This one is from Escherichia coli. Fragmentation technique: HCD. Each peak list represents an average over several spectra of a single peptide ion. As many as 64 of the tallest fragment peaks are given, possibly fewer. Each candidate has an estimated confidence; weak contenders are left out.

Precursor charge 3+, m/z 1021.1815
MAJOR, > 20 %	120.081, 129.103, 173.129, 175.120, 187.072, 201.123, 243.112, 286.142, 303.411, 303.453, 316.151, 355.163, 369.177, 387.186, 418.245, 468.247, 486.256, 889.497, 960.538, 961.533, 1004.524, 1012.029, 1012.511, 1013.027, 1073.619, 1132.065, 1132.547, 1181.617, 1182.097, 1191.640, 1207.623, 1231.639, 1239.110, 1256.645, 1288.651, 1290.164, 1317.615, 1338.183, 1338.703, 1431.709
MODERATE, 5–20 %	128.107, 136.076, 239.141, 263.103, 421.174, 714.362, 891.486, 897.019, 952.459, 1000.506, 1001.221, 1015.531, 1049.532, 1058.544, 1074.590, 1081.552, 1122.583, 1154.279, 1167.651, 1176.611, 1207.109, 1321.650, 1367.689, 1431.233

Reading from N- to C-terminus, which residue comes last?
R = arginine.

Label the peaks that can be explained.
175.120 y1 +R | 418.245 y3 +KD | 1132.547 y9 | 1317.615 y11 +GQ | 1081.552 y18++ | 1132.065 y19++ +T | 1181.617 y20++ +V | 1239.110 y21++ +D | 1288.651 y22++ +V | 1338.183 y23++ +V | 1431.233 y25++ +DA | 201.123 b2 +SI | 316.151 b3 +D | 387.186 b4 +A | 486.256 b5 +V | 1191.640 b22++ | 1049.532 y18-CH4SO++ | 1207.109 y21-CH4SO++ | 369.177 b4-H2O | 468.247 b5-H2O | 1256.645 b23-NH3++ | 173.129 a2 | 1015.531 p-NH3+++ | 187.072 internal DA | 263.103 internal FD | 286.142 internal DAV | 120.081 imm(F) | 136.076 imm(Y) | 1207.623 y21-CH4SO++ 13C | 1338.703 y23++ 13C

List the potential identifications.
SIDAVVDVTNYVLLELGQPM(+15.99)HAFDKDR
Match probability: 99%

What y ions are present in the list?
y1, y3, y9, y11, y18, y19, y20, y21, y22, y23 and y25.

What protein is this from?
Phenylalanine--tRNA ligase beta subunit (pheT, P07395), residues 245 to 271.

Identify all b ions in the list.
b2, b3, b4, b5 and b22.